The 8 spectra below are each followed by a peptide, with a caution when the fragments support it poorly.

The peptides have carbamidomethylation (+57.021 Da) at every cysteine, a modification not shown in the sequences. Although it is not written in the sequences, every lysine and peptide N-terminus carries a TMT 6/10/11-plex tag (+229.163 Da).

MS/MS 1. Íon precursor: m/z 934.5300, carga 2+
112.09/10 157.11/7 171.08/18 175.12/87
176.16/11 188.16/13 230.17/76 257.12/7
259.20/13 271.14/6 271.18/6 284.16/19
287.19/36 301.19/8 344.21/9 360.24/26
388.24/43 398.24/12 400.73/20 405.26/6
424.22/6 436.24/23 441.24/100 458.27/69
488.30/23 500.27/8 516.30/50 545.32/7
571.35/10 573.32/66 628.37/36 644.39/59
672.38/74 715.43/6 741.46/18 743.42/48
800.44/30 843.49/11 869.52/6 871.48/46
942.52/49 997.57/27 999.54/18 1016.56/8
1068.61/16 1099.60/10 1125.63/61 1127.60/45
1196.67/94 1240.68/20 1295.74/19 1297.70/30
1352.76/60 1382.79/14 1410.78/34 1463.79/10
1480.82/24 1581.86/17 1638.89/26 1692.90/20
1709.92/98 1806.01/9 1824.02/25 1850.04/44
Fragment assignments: 441.24 (y4-NH3+), 1196.67 (y13+), 175.12 (y1+), 230.17 (cleaved tag), 672.38 (b5+), 458.27 (y4+), 573.32 (b4+), 1125.63 (y12+), 1352.76 (y15+), 644.39 (a5+), 516.30 (b3+), 942.52 (b9+), 743.42 (b6+), 871.48 (b8+), 1127.60 (b11+), 388.24 (b2+), 287.19 (b1+), 628.37 (y6+), 1410.78 (b14+), 800.44 (b7+), 1297.70 (b13+), 997.57 (y10+), 360.24 (a2+), 1480.82 (y16+), 488.30 (a3+), 1240.68 (b12+), 284.16 (int GLP(ox)), 1295.74 (y14+), 999.54 (b10+), 741.46 (y7+), 171.08 (int P(ox)G), 1581.86 (y17+), 1068.61 (y11+), 1382.79 (a14+), 259.20 (a1+), 843.49 (a8+), 112.09 (R-NH3 immonium), 1463.79 (y16-NH3+), 571.35 (y5+), 1099.60 (a11+), 257.12 (int AGQ), 545.32 (a4+), 157.11 (y1-H2O+), 271.18 (y2-NH3+), 271.14 (int AGAA), 715.43 (a6+), 869.52 (y8+)
Top hit: GTQGVAGAAGQIGLP(ox)GLR (favoured)

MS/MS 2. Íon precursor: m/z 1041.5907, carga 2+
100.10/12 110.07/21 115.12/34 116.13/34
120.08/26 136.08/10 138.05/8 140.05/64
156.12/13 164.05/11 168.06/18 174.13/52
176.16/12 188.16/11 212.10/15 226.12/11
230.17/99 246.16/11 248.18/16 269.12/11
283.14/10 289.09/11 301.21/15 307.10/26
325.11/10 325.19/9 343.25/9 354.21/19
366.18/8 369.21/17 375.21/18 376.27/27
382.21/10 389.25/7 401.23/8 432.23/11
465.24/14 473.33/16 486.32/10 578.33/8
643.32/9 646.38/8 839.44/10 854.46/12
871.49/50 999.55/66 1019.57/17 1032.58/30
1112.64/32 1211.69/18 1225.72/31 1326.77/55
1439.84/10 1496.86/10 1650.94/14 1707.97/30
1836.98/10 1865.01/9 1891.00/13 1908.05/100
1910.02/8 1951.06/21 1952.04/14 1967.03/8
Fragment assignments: none made
Top hit: no confident match

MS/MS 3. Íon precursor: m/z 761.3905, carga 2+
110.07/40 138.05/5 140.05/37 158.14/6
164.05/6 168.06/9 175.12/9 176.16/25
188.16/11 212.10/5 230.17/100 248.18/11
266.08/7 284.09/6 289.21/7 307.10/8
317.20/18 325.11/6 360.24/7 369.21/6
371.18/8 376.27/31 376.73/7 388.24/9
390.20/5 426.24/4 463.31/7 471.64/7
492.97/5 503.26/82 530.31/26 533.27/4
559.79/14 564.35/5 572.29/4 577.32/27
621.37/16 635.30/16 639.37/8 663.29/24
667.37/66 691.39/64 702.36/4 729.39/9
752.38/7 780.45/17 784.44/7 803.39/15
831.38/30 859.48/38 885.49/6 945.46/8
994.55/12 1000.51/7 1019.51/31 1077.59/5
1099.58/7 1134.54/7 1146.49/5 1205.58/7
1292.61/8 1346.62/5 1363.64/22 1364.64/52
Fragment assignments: 230.17 (cleaved tag), 503.26 (b3+), 691.39 (y3+), 859.48 (y5+), 1019.51 (y6+), 376.27 (y1+), 831.38 (b6+), 577.32 (y2-NH3+), 663.29 (b4+), 317.20 (b1+), 635.30 (a4+), 803.39 (a6+), 388.24 (b2+), 752.38 (prec-H2O++), 360.24 (a2+), 289.21 (a1+), 1205.58 (y8+), 1134.54 (y7+)
Top hit: SADCPAPW(diox)K (probable)

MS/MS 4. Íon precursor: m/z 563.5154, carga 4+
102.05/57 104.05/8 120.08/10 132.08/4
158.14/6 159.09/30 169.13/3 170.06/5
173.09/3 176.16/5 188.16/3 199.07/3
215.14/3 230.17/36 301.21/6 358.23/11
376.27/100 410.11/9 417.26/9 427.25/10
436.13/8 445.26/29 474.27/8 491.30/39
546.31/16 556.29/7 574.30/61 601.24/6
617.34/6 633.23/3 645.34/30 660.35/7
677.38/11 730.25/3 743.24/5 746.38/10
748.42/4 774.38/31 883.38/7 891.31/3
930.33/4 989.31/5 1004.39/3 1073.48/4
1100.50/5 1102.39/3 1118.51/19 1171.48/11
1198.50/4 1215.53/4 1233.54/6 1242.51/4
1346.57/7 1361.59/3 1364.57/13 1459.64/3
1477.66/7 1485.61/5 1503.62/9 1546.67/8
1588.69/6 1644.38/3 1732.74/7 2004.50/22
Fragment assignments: 376.27 (y1+), 574.30 (b4+), 102.05 (E immonium), 491.30 (y2+), 230.17 (cleaved tag), 774.38 (b6+), 645.34 (b5+), 159.09 (W immonium), 445.26 (b3+), 546.31 (a4+), 1364.57 (y9+), 677.38 (y3+), 1171.48 (b9+), 358.23 (b2+), 427.25 (b3-H2O+), 746.38 (a6+), 120.08 (F immonium), 1503.62 (b12+), 417.26 (a3+), 104.05 (M immonium), 474.27 (y2-NH3+), 556.29 (b4-H2O+), 1346.57 (y9-H2O+), 660.35 (y3-NH3+), 1477.66 (y10+), 1233.54 (y8+), 617.34 (a5+), 301.21 (b1+), 1588.69 (y11-H2O+), 1485.61 (b12-H2O+), 748.42 (y4+), 1242.51 (b10+), 1215.53 (y8-H2O+), 1459.64 (y10-H2O+)
Top hit: AGSEAEIMDAFNAWDK, carrying a calcium ion in place of two protons (+37.947 Da) at an undetermined site (probable)

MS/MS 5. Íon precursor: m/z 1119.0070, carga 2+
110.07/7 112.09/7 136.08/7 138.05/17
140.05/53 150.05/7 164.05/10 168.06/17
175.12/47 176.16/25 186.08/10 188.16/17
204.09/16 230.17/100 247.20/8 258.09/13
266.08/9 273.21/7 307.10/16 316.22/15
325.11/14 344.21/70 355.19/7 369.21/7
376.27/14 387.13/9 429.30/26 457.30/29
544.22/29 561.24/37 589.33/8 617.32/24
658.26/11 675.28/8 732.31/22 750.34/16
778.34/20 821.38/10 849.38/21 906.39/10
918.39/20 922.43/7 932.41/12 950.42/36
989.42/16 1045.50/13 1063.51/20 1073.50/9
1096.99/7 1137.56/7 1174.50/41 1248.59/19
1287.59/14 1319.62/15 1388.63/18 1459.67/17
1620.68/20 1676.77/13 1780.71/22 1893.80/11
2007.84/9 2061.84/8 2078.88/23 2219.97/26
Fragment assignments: none made
Top hit: unknown

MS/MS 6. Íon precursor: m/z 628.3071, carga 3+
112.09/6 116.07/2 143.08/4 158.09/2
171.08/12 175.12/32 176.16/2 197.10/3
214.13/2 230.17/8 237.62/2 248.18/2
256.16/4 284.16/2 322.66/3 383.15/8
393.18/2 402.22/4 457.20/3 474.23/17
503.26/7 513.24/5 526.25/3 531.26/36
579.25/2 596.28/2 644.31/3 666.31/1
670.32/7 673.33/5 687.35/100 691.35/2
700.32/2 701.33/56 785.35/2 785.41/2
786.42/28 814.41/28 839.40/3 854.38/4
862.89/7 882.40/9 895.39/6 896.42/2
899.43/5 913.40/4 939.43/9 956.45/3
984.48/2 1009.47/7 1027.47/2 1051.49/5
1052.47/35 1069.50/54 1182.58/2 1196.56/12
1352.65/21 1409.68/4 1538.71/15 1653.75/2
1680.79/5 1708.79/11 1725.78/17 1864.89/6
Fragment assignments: 687.35 (y6+), 701.33 (b5+), 1069.50 (y10+), 531.26 (b3+), 1052.47 (y10-NH3+), 175.12 (y1+), 814.41 (b6+), 786.42 (a6+), 1352.65 (y13+), 474.23 (y4+), 1538.71 (y15+), 1196.56 (b10+), 171.08 (int P(ox)G), 1708.79 (b15+), 882.40 (y8-NH3+), 939.43 (y9-NH3+), 383.15 (int P(ox)GPD), 230.17 (cleaved tag), 670.32 (y6-NH3+), 503.26 (a3+), 112.09 (R-NH3 immonium), 1680.79 (a15+), 1051.49 (y10-H2O+), 899.43 (y8+), 673.33 (a5+), 143.08 (int P(ox)G-CO), 1409.68 (b12+), 402.22 (b2+), 526.25 (y10-H2O++), 956.45 (y9+), 457.20 (y4-NH3+), 644.31 (b4+), 785.35 (y7-NH3+), 984.48 (b8+), 237.62 (y4++), 158.09 (y1-NH3+), 214.13 (int GR), 1182.58 (y11+), 596.28 (int P(ox)GPDGR), 284.16 (int P(ox)GI), 393.18 (y7-NH3++)
Top hit: DGEP(ox)GIP(ox)GPDGRP(ox)GER (favoured)

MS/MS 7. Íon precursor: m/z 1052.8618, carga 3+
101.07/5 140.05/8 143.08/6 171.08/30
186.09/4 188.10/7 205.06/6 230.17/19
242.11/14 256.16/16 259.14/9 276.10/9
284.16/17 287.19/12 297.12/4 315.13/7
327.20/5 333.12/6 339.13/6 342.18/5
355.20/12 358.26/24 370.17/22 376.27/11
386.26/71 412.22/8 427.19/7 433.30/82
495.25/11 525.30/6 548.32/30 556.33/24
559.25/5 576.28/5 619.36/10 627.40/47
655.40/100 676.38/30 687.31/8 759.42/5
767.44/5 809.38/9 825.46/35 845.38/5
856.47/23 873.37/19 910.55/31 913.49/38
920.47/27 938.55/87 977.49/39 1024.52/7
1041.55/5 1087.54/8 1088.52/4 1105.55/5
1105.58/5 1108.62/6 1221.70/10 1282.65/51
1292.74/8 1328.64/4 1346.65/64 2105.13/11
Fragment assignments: 655.40 (b5+), 938.55 (b8+), 433.30 (y2+), 386.26 (b2+), 1346.65 (y12+), 1282.65 (y12-CH4SO+), 627.40 (a5+), 977.49 (y8+), 913.49 (y8-CH4SO+), 825.46 (b7+), 910.55 (a8+), 548.32 (y3+), 171.08 (int P(ox)G), 676.38 (y5+), 920.47 (y7+), 556.33 (b4+), 358.26 (a2+), 856.47 (y7-CH4SO+), 370.17 (int P(ox)GAQ), 230.17 (cleaved tag), 284.16 (int P(ox)GI), 242.11 (int P(ox)GA), 355.20 (int P(ox)GLA), 287.19 (b1+), 376.27 (y1+), 1221.70 (b11+), 619.36 (y4+), 276.10 (int M(ox)Q), 1292.74 (b12+), 412.22 (int P(ox)GLAG), 1087.54 (y9-H2O+), 315.13 (int QGE), 427.19 (int P(ox)GAQG), 1108.62 (b10+), 333.12 (int GM(ox)Q), 143.08 (int P(ox)G-CO), 205.06 (int GM(ox)), 101.07 (Q immonium), 1105.55 (y9+), 559.25 (int P(ox)GLAGM(ox)), 1041.55 (y9-CH4SO+), 759.42 (y6-CH4SO+), 186.09 (int QG), 1328.64 (y12-H2O+), 1088.52 (y9-NH3+), 297.12 (int QGE-H2O)
Top hit: GVP(ox)GVP(ox)GIP(ox)GLAGM(ox)QGEP(ox)GAQGPM(ox)GADGK (uncertain) / GVP(ox)GVP(ox)GIP(ox)GLAGM(ox)QGEP(ox)GAQGP(ox)MGADGK (outside chance)
The peaks do not settle the modification site.

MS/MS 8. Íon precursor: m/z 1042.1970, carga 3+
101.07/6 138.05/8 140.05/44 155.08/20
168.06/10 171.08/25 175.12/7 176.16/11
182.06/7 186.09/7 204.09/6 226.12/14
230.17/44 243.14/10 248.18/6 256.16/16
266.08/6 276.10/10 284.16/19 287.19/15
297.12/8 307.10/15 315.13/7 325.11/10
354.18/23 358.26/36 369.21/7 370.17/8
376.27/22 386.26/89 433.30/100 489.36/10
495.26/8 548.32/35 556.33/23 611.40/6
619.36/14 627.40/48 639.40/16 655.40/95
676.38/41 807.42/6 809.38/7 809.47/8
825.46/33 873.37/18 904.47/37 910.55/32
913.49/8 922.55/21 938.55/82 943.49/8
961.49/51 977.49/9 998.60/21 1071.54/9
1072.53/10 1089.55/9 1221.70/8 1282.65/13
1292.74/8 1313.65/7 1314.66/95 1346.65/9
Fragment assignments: 433.30 (y2+), 1314.66 (y12+), 655.40 (b5+), 386.26 (b2+), 938.55 (b8+), 961.49 (y8+), 627.40 (a5+), 230.17 (cleaved tag), 676.38 (y5+), 904.47 (y7+), 358.26 (a2+), 548.32 (y3+), 825.46 (b7+), 910.55 (a8+), 171.08 (int P(ox)G), 556.33 (b4+), 354.18 (int PGAQ), 376.27 (y1+), 155.08 (int PG), 284.16 (int P(ox)GI), 287.19 (b1+), 226.12 (int PGA), 619.36 (y4+), 276.10 (int M(ox)Q), 1072.53 (y9-NH3+), 1071.54 (y9-H2O+), 1089.55 (y9+), 1292.74 (b12+), 943.49 (y8-H2O+), 1221.70 (b11+), 297.12 (int QGE-H2O), 315.13 (int QGE), 369.21 (int VP(ox)GV), 186.09 (int QG), 101.07 (Q immonium), 807.42 (y6+)
Top hit: GVP(ox)GVP(ox)GIP(ox)GLAGM(ox)QGEPGAQGPMGADGK (uncertain) / GVP(ox)GVP(ox)GIP(ox)GLAGMQGEP(ox)GAQGPMGADGK (outside chance)
The peaks do not settle the modification site.

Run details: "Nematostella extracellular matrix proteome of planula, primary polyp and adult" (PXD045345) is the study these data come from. The sample originates from Nematostella vectensis. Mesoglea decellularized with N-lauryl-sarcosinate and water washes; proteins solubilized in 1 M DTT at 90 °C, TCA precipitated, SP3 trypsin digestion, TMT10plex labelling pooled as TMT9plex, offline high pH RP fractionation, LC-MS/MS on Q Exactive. The peptides result from digestion with trypsin. Tandem mass spectra were obtained on Q Exactive.